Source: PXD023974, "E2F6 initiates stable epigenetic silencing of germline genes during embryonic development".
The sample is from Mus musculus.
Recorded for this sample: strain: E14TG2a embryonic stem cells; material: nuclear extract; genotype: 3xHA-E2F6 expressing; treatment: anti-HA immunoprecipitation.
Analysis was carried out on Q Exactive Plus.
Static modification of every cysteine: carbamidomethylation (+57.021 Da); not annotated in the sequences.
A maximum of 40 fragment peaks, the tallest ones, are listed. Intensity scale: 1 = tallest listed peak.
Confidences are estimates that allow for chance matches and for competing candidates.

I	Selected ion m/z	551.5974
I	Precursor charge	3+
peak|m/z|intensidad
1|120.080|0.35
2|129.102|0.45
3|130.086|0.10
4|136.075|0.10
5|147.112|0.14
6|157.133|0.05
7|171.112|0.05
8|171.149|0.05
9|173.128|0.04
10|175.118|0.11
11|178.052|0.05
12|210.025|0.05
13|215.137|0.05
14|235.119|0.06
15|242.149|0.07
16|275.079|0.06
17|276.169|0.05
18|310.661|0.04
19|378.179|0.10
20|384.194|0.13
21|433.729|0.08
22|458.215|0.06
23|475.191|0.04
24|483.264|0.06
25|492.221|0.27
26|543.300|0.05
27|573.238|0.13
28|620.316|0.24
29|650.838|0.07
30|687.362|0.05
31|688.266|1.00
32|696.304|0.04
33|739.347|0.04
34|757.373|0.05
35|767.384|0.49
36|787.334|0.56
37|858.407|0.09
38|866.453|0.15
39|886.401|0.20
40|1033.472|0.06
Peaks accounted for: 120.080: imm(F), 129.102: y1-H2O, 130.086: y1-NH3, 147.112: y1, 275.079: NC internal, 276.169: FK internal, 310.661: y5^2, 378.179: y3, 384.194: y6^2, 433.729: y7^2, 458.215: b3, 475.191: y4-NH3, 483.264: y8^2, 492.221: y4, 573.238: b4, 620.316: y5, 688.266: b5, 767.384: y6, 787.334: b6, 858.407: a7, 866.453: y7, 886.401: b7, 1033.472: b8
Proposed sequence: RWDDDVVFKNCAK, 99%
PTMs: only the fixed ones
Matched intensity: 83%
Bonds covered: 9 of 12
From protein: Spliceosome-associated protein CWC15 homolog (Cwc15, Q9JHS9)
Location: 187-199
Taxon: Mus musculus
Neutral mass: 1651.770 Da
Residues whose order the peaks leave open: R1-D3, C11-A12